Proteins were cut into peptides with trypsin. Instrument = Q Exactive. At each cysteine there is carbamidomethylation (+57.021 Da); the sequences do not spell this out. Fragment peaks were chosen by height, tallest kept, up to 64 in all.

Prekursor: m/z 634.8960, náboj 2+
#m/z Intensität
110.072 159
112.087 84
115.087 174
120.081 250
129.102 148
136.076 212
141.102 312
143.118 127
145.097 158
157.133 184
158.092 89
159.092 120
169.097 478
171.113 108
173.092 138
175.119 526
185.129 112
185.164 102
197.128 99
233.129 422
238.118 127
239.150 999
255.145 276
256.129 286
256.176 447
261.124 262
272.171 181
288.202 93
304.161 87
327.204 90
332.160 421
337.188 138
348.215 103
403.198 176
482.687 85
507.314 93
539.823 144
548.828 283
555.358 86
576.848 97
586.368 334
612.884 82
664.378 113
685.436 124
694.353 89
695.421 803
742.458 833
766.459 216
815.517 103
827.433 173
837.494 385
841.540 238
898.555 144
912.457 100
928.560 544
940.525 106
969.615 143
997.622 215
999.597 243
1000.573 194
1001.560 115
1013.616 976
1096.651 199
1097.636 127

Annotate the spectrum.
175.119 y1 +R; 272.171 y2 +P; 555.358 y5 +LAV; 815.517 y7 +FL; 1013.616 y9 +PT; 507.314 y9(2+); 256.176 b2 +VR; 898.555 b8; 997.622 b9 +V; 158.092 y1-NH3; 255.145 y2-NH3; 576.848 y10-NH3(2+); 239.150 b2-NH3; 112.087 imm(R-NH3); 120.081 imm(F)

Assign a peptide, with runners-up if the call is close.
VRPTFLLAVPR
Confidence: 0.99
Also possible: none close